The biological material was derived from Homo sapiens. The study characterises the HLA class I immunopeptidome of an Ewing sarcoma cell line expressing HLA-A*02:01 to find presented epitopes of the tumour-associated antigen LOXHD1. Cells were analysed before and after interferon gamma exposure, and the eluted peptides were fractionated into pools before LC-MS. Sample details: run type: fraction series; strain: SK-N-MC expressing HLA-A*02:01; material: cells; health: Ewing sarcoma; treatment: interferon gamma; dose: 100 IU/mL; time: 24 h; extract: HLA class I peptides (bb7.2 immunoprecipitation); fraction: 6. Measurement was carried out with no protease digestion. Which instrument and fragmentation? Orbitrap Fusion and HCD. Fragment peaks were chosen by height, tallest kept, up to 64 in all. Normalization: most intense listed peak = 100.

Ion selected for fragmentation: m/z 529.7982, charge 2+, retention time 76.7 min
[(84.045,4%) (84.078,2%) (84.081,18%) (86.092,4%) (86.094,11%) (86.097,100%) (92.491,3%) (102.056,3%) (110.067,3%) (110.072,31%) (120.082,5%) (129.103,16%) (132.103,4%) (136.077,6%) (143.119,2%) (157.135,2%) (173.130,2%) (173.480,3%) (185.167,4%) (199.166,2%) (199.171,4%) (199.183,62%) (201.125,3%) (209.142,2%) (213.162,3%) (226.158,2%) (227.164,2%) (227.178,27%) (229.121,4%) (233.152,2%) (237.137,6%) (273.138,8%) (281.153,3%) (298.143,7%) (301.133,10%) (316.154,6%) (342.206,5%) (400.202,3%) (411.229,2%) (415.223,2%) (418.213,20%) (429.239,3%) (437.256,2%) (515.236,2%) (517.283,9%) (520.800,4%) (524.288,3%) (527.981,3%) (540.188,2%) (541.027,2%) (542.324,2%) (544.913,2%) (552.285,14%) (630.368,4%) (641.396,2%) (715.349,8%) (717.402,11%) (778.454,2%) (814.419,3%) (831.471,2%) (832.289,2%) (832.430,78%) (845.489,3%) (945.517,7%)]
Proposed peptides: {"LIDSLVHYV": "99%"}
Modified residues: none; Monoisotopic mass: 1057.5808 Da; Precursor mass error: +1.0 ppm; Explained intensity: 77%; Cleavages seen: 7 of 8; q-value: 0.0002; Protein match: Plakophilin-2 (PKP2, Q99959); Taxon: Homo sapiens; Order taken from the database: Y8-V9
Interpreted peaks: 86.097 = imm(L/I), 110.072 = imm(H), 136.077 = imm(Y), 173.130 = SL-CO internal, 185.167 = LV-CO internal, 199.183 = a2, 201.125 = SL internal, 209.142 = VH-CO internal, 213.162 = LV internal, 227.178 = b2, 229.121 = ID internal, 237.137 = VH internal, 273.138 = HY-CO internal, 281.153 = y2, 298.143 = IDS-H2O internal, 301.133 = HY internal, 316.154 = IDS internal, 342.206 = b3, 400.202 = y3-H2O, 411.229 = b4-H2O, 415.223 = DSLV internal, 418.213 = y3, 429.239 = b4, 437.256 = SLVH internal, 517.283 = y4, 520.800 = parent-H2O++, 542.324 = b5, 630.368 = y5, 641.396 = b6, 717.402 = y6, 778.454 = b7, 814.419 = y7-H2O, 832.430 = y7, 945.517 = y8